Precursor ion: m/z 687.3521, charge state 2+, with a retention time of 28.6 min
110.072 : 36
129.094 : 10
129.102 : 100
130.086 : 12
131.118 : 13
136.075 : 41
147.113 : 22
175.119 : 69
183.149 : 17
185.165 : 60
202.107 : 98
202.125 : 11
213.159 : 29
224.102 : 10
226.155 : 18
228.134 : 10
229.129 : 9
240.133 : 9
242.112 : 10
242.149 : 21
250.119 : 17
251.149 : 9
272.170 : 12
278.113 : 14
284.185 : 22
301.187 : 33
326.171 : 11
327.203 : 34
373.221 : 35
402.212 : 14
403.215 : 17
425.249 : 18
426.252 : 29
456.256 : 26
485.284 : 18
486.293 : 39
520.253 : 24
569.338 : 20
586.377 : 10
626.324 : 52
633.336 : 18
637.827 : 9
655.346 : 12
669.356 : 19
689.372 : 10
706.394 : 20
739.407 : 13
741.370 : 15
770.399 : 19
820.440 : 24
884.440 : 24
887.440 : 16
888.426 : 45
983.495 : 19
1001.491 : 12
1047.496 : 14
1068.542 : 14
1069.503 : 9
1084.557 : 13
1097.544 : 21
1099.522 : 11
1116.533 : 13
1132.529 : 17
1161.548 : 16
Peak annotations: 110.072 (H immonium); 136.075 (Y immonium); 175.119 (y1); 185.165 (a2); 213.159 (b2); 327.203 (b3); 373.221 (y3); 456.256 (y4-CH4SO); 520.253 (y4); 569.338 (y5-CH4SO); 633.336 (y5); 637.827 (y10++); 741.370 (b6); 770.399 (y6); 820.440 (y7-CH4SO); 884.440 (y7); 983.495 (b8-H2O); 1001.491 (b8); 1047.496 (y8); 1097.544 (y9-CH4SO); 1161.548 (y9)
Best candidate: VLNYNHLM[+15.9949]PTR, confident
Modified residues: oxidation on M8
Chemical formula: C60H96N18O17S
Mass error: -1.8 ppm
Matched intensity: 39%
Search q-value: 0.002
Observed mass: 1372.690 Da
Stretches of unproven order: P9-T10

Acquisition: Experimental condition: organism: Halichondria panicea; material: dissociated sponge cells. The protease here was trypsin. Mass spectrometer Q Exactive Plus, fragmentation HCD.